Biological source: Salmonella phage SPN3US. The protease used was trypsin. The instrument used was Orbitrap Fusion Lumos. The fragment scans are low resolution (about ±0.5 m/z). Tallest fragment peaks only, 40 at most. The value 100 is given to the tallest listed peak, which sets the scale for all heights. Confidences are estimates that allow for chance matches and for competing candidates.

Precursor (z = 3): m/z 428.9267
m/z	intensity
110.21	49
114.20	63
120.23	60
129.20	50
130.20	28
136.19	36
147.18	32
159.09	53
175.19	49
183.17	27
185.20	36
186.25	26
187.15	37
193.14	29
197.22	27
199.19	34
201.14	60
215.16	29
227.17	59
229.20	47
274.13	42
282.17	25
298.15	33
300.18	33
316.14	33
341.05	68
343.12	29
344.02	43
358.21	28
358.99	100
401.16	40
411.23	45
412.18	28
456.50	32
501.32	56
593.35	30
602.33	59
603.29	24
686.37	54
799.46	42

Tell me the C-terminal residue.
Arginine, written R.

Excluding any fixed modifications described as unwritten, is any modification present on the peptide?
Yes. Modification list: carbamidomethylation on K7.

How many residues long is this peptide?
The peptide is 12 residues long.

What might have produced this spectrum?
1) VSADILK[Carbamidomethyl]ALAAR - 90%

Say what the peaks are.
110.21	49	unassigned
114.20	63	unassigned
120.23	60	unassigned
129.20	50	unassigned
130.20	28	unassigned
136.19	36	unassigned
147.18	32	unassigned
159.09	53	a2
175.19	49	y1
183.17	27	unassigned
185.20	36	unassigned
186.25	26	unassigned
187.15	37	b2
193.14	29	unassigned
197.22	27	unassigned
199.19	34	unassigned
201.14	60	unassigned
215.16	29	unassigned
227.17	59	unassigned
229.20	47	unassigned
274.13	42	unassigned
282.17	25	unassigned
298.15	33	unassigned
300.18	33	b6++
316.14	33	unassigned
341.05	68	unassigned
343.12	29	unassigned
344.02	43	y6++
358.21	28	unassigned
358.99	100	unassigned
401.16	40	unassigned
411.23	45	unassigned
412.18	28	unassigned
456.50	32	unassigned
501.32	56	y5
593.35	30	y11++
602.33	59	unassigned
603.29	24	unassigned
686.37	54	y6
799.46	42	y7

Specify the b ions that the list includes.
b2 and b6.

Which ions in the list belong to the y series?
y1, y5, y6, y7 and y11.